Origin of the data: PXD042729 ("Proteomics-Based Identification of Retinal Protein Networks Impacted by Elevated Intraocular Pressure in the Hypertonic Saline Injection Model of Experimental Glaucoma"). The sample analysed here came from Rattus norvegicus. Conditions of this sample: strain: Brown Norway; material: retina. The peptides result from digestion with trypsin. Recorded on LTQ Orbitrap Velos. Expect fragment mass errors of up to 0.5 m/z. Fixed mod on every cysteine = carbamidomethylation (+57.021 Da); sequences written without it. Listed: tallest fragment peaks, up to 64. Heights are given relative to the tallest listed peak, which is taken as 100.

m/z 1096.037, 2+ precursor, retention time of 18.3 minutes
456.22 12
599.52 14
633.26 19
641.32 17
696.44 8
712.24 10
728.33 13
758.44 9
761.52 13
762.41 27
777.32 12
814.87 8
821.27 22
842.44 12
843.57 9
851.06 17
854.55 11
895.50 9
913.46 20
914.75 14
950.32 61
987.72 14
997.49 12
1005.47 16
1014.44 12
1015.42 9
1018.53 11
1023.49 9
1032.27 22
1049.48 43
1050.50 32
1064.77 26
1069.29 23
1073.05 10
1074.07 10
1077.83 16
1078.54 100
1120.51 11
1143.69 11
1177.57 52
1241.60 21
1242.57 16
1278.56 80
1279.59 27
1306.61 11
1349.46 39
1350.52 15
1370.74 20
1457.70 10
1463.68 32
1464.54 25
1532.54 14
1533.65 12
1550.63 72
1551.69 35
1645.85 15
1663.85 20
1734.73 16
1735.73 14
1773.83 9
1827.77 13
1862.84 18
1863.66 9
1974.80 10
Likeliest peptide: KAEGAALSNATGAVESTSQAGDR - very high
Elemental formula: C87H147N29O37
Calculated mass: 2190.0513 Da
Explained intensity: 65%
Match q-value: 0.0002
Organism: Rattus norvegicus
Residues whose order the peaks leave open: K1-E3, G4-A5, A20-R23
Marked peaks:
| m/z | ion |
|---|---|
| 633.26 | y6 |
| 821.27 | y8 |
| 950.32 | y9 |
| 1049.48 | y10 |
| 1120.51 | y11 |
| 1177.57 | y12 |
| 1278.56 | y13 |
| 1349.46 | y14 |
| 1463.68 | y15 |
| 1550.63 | y16 |
| 1663.85 | y17 |
| 1734.73 | y18 |
| 1862.84 | y20 |
| 641.32 | b7 |
| 728.33 | b8 |
| 842.44 | b9 |
| 913.46 | b10 |
| 1014.44 | b11 |
| 1241.60 | b14 |
| 1370.74 | b15 |
| 1457.70 | b16 |
| 1645.85 | b18 |
| 1773.83 | b19 |
| 895.50 | b10-H2O |
| 997.49 | b11-NH3 |
| 1827.77 | b20-NH3 |
| 843.57 | b9 iso1 |
| 1015.42 | b11 iso1 |
| 1050.50 | y10 iso1 |
| 1242.57 | b14 iso1 |
| 1279.59 | y13 iso1 |
| 1350.52 | y14 iso1 |
| 1464.54 | y15 iso1 |
| 1551.69 | y16 iso1 |
| 1735.73 | y18 iso1 |
| 1863.66 | y20 iso1 |